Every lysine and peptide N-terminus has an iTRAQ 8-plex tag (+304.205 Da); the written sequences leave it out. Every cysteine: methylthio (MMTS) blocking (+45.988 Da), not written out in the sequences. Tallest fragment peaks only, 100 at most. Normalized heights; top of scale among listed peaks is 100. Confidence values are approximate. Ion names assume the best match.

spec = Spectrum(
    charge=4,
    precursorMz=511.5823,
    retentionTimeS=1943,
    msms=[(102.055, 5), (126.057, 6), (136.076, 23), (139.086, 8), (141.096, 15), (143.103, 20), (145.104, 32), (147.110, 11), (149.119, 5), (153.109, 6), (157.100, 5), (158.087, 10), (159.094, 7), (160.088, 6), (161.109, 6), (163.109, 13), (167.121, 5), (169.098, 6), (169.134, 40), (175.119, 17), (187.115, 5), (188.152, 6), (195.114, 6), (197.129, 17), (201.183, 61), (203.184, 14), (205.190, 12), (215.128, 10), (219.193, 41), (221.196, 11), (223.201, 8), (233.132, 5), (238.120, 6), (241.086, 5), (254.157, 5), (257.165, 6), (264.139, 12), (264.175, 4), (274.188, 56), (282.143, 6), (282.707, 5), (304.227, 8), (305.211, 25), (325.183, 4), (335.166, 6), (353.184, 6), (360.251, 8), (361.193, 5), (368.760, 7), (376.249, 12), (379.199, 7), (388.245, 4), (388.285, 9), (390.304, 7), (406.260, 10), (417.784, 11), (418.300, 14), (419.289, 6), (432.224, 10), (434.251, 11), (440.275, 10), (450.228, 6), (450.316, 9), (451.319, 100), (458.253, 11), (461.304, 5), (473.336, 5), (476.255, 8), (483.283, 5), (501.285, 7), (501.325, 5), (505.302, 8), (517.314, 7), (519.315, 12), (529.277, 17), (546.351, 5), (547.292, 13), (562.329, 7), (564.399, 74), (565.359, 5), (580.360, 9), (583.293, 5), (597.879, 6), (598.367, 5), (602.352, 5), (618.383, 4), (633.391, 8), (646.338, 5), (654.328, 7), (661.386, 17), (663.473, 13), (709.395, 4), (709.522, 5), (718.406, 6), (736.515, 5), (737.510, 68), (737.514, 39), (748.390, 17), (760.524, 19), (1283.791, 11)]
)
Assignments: y1 451.319; y2 564.399; y2++ 282.707; y3 663.473; y4 760.524; b1 737.514; b2++ 417.784; b7 1283.791; y2-NH3++ 274.188; b6-H2O++ 597.879; b6-NH3++ 598.367; b7-H2O++ 633.391; a1 709.522; internal-PPS 282.143; internal-PPSA 353.184; internal-PPPS 379.199; internal-PPPPSA 547.292; tag ion 305.211
Proposed peptides:
  KPPPPSAPVIK [0.99]
Mods: only the fixed ones; Chemical formula: C75[13C]21H163N22[15N]3O22; Error: -0.9 ppm; Bond coverage: 6 of 10; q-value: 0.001; Source protein: SH3 domain-containing kinase-binding protein 1 (SH3KBP1, Q96B97); Position in protein: 339-349

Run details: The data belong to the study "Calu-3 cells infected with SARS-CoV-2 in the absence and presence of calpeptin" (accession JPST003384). Organism of origin: Homo sapiens. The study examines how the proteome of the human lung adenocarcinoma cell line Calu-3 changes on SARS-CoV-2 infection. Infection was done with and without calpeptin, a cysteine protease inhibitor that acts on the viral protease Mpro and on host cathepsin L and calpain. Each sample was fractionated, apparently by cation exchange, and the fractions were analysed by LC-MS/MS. Proteins were cut into peptides with trypsin. MS used: TripleTOF 5600.